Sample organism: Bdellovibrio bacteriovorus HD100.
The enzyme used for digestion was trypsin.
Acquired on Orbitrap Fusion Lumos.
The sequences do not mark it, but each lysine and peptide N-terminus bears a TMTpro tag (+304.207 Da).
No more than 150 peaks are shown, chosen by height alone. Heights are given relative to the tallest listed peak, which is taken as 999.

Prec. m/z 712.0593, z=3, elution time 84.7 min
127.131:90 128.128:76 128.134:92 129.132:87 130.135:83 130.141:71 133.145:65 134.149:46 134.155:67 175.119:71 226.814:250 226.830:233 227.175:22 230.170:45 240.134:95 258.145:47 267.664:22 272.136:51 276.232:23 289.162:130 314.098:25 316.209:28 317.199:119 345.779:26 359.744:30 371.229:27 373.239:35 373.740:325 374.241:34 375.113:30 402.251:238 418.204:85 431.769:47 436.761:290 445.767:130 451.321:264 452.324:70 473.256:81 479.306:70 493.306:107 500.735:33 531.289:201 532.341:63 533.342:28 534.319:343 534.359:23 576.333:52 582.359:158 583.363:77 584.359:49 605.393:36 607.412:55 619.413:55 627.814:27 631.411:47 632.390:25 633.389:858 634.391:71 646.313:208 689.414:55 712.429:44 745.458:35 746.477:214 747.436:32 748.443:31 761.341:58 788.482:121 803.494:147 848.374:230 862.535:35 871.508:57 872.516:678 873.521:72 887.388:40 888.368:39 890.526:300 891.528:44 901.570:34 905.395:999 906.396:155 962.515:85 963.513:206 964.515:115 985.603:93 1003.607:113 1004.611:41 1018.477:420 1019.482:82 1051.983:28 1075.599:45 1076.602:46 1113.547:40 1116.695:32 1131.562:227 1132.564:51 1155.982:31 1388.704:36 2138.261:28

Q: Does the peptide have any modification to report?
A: None to report.

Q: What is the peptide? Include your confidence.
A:
1. TQVIGSILLGSDDIENR	confident, 99%

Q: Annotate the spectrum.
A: 127.131 [tag reporter]; 128.128 [tag reporter]; 128.134 [tag reporter]; 129.132 [tag reporter]; 130.135 [tag reporter]; 130.141 [tag reporter]; 133.145 [tag reporter]; 134.149 [tag reporter]; 134.155 [tag reporter]; 175.119 [y1]; 227.175 [internal-IL]; 240.134 [internal-IGS-H2O]; 258.145 [internal-IGS]; 272.136 [y2-NH3]; 289.162 [y2]; 371.229 [internal-IGSI]; 375.113 [internal-GSDD]; 418.204 [y3]; 500.735 [y9-H2O²⁺]; 531.289 [y4]; 534.319 [b2]; 605.393 [a3]; 633.389 [b3]; 634.391 [b3 M+1]; 646.313 [y5]; 746.477 [b4]; 761.341 [y6]; 803.494 [b5]; 848.374 [y7]; 862.535 [a6]; 872.516 [b6-H2O]; 873.521 [b6-H2O M+1]; 887.388 [y8-H2O]; 888.368 [y8-NH3]; 890.526 [b6]; 891.528 [b6 M+1]; 905.395 [y8]; 906.396 [y8 M+1]; 985.603 [b7-H2O]; 1003.607 [b7]; 1004.611 [b7 M+1]; 1018.477 [y9]; 1019.482 [y9 M+1]; 1113.547 [y10-H2O]; 1116.695 [b8]; 1131.562 [y10]; 1132.564 [y10 M+1]; 1388.704 [y13]

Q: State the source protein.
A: Probable zinc proteinase (pepR, Q6MMS1), residues 340 to 356.

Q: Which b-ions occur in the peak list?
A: b2, b3, b4, b5, b6, b7 and b8.

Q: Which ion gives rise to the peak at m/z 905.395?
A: The annotation at m/z 905.395 is y8, which stands for the last 8 residues (GSDDIENR), charge 1+.

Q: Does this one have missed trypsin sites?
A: Missed cleavages: none.